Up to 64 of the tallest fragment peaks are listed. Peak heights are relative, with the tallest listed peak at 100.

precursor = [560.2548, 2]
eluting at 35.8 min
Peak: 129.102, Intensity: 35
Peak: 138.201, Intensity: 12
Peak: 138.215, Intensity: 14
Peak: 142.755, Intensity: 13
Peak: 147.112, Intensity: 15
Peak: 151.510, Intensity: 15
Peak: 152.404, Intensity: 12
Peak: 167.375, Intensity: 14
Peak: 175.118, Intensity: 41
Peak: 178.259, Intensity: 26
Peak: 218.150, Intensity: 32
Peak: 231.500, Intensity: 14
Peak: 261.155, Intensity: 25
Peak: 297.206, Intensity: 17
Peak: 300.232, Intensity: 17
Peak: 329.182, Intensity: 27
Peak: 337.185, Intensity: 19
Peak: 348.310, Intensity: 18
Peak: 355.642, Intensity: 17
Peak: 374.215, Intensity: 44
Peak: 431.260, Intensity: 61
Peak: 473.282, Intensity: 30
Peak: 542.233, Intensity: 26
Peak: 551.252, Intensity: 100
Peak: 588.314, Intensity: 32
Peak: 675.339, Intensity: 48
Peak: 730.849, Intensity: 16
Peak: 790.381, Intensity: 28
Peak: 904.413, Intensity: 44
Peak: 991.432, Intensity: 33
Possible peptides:
1. QSNDSDVAQR | near certain, 99%
Elemental formula: C42H70N16O20 | Cleavages seen: 8 of 9 | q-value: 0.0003 | Measured neutral mass: 1118.495 Da | Order taken from the database: A8-Q9
Explained peaks: 175.12 (y1+); 374.22 (y3+); 473.28 (y4+); 588.31 (y5+); 675.34 (y6+); 790.38 (y7+); 904.41 (y8+); 991.43 (y9+); 551.25 (parent-H2O++)

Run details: Yeast (Saccharomyces cerevisiae) strains expressing HA-tagged Tom40 or a Tom40-18 variant were compared with a pdr5-deletion strain carrying the empty p426-ADH vector, four replicates each. The design likely probes proteins associated with the mitochondrial outer membrane translocase Tom40. The sample: organism: Saccharomyces cerevisiae. The digesting enzyme was trypsin. Acquired with HCD fragmentation.